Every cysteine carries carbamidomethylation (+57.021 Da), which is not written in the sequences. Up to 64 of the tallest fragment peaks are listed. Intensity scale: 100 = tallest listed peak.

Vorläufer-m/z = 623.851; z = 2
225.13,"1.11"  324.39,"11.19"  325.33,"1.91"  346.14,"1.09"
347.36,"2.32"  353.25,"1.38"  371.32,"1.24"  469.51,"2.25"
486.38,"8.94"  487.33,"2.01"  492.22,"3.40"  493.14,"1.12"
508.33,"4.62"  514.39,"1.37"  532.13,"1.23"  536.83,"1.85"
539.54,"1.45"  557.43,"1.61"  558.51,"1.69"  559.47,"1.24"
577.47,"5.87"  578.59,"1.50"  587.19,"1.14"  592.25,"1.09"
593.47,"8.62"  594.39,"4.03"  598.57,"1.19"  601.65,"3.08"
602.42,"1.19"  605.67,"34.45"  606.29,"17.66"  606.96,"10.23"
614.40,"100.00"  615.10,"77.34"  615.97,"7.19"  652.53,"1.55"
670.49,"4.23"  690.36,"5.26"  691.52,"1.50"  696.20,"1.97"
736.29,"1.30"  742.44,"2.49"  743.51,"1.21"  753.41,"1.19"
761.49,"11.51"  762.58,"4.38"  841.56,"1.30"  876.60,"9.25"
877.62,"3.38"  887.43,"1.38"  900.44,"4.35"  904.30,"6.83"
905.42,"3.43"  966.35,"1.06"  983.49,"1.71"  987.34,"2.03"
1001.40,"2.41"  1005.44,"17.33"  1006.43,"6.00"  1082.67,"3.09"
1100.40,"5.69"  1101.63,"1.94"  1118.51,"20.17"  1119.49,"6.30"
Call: KLEDAITETVK - almost certain
Modifications: none
Elemental formula: C54H95N13O20
Calculated monoisotopic mass: 1245.6816 Da
Bond coverage: 8 of 10
Protein match: Transcriptional coregulator SSA1 (M408DRAFT_14736, A0A0C2X286)
Residues: 567-577
Species: Serendipita vermifera
Measured neutral mass: 1245.687 Da
Order taken from the database: T7-E8, V10-K11
Marked peaks: 347.36 is y3; 577.47 is y5; 690.36 is y6; 761.49 is y7; 876.60 is y8; 1005.44 is y9; 1118.51 is y10; 486.38 is b4; 670.49 is b6; 900.44 is b8; 1001.40 is b9; 1082.67 is b10-18; 614.40 is parent-18(2+); 487.33 is b4 iso1; 578.59 is y5 iso1; 691.52 is y6 iso1; 762.58 is y7 iso1; 877.62 is y8 iso1; 1006.43 is y9 iso1; 1119.49 is y10 iso1

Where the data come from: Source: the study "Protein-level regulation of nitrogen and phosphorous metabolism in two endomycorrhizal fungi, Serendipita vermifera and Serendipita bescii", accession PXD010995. The material is from Serendipita vermifera MAFF 305830. Sample conditions: method: 2D LC-MS/MS, LTQ Orbitrap. Digestion was done with trypsin. Fragment tolerance: 0.5 m/z.